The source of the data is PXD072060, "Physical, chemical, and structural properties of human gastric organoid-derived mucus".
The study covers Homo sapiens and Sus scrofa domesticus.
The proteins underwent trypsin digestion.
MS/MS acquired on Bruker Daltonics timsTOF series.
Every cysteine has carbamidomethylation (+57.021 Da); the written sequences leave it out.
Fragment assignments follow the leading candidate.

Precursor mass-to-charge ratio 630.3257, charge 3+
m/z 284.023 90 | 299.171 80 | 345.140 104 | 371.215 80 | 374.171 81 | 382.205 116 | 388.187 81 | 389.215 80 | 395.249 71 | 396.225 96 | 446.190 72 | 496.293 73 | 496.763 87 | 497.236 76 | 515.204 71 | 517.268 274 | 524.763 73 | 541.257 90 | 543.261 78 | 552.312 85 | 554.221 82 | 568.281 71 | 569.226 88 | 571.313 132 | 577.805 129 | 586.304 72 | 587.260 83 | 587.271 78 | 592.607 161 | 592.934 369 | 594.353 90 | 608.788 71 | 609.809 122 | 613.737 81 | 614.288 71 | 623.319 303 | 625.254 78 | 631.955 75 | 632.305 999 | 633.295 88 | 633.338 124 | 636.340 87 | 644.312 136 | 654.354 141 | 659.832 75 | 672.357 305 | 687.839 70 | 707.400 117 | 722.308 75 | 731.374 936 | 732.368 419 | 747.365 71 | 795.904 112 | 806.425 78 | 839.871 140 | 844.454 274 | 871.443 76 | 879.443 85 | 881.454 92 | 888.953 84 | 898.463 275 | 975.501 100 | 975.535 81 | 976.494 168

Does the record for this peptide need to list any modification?
No modifications to list.

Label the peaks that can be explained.
389.215 = y4, 517.268 = y5, 632.305 = y6, 731.374 = y7, 844.454 = y8, 659.832 = y12^2, 571.313 = b5, 672.357 = b6, 898.463 = b8, 614.288 = y6-18, 879.443 = y16-18^2, 654.354 = b6-18, 345.140 = internal TQD, 374.171 = internal PEF, 446.190 = internal TQDT

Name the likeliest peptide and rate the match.
ILTQDTPEFLVDQGNAK - 99%

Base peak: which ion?
Ion: y6. m/z: 632.305. Corresponds to the last 6 residues (DQGNAK), charge 1+.

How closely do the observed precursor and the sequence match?
The error is -1.3 ppm, given a calculated m/z of 630.3265.

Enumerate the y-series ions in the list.
y4, y5, y6, y7, y8 and y12.